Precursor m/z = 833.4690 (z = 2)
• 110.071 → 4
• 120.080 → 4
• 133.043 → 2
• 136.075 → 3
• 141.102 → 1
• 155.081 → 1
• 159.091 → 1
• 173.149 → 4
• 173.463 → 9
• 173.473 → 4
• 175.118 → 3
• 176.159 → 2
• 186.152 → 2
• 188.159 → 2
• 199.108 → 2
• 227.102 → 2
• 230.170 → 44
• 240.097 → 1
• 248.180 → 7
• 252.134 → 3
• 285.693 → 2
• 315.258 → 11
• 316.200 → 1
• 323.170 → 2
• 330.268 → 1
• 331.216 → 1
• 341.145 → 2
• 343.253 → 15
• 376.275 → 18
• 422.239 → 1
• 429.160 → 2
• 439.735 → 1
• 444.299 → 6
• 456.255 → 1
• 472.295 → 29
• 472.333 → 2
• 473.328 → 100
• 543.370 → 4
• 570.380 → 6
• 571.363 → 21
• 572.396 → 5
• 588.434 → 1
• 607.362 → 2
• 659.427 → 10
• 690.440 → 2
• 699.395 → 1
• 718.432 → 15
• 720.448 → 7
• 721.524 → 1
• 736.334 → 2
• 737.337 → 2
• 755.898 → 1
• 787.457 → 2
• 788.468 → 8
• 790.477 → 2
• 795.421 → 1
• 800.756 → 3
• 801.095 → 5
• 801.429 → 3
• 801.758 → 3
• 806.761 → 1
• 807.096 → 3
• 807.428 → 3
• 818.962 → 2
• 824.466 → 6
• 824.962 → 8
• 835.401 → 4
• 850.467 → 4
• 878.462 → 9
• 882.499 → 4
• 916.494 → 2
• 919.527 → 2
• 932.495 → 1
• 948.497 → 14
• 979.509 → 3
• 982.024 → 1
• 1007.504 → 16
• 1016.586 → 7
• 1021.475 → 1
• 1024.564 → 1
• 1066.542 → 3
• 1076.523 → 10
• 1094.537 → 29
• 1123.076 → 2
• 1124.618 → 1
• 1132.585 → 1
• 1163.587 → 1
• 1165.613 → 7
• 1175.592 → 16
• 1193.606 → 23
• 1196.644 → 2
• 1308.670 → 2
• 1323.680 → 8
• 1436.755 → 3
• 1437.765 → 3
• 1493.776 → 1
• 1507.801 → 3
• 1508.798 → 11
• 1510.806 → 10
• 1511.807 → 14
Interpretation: [+229.1629]-IEVFC[+57.0215]ESVPK[+229.1629], high, 99%
Mods: a TMT 6/10/11-plex tag on the N-terminus, carbamidomethylation on C5 and a TMT 6/10/11-plex tag on K10
Calculated monoisotopic mass: 1664.9213 Da
Error: +1.3 ppm
Matched intensity: 69%
Cleavages seen: 9 of 9
Source protein: Peptidyl-prolyl cis-trans isomerase (CTHT_0005270, G0RY36)
Location: 14-23
Species: Chaetomium thermophilum
Residues whose order the peaks leave open: none
Peak labels: {"473.328": "y2", "230.170": "cleaved tag", "472.295": "b2", "1094.537": "b7", "1193.606": "b8", "571.363": "b3", "376.275": "y1", "1175.592": "b8-H2O", "1007.504": "b6", "718.432": "b4", "343.253": "b1", "948.497": "y6", "315.258": "a1", "1076.523": "b7-H2O", "659.427": "y4", "878.462": "b5", "824.962": "precursor-H2O(2+) M+1", "1323.680": "y9", "788.468": "y5", "1165.613": "a8", "824.466": "precursor-H2O(2+)", "444.299": "a2", "572.396": "y3", "543.370": "a3", "120.080": "immonium F", "850.467": "a5", "979.509": "a6", "1066.542": "a7", "690.440": "a4", "133.043": "immonium C(cam)"}

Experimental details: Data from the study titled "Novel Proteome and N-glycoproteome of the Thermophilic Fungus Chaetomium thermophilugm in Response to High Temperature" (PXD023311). Sample organism: Thermochaetoides thermophila. Conditions of this sample: strain: CGMCC 3.17990; material: mycelium; medium: CCM medium; time: 3 days growth; temperature: 30, 50 and 55 °C mixed in one TMT set; fraction: 4. Proteins were subjected to digestion with trypsin. Fragmentation by HCD; spectra measured on Q Exactive Plus.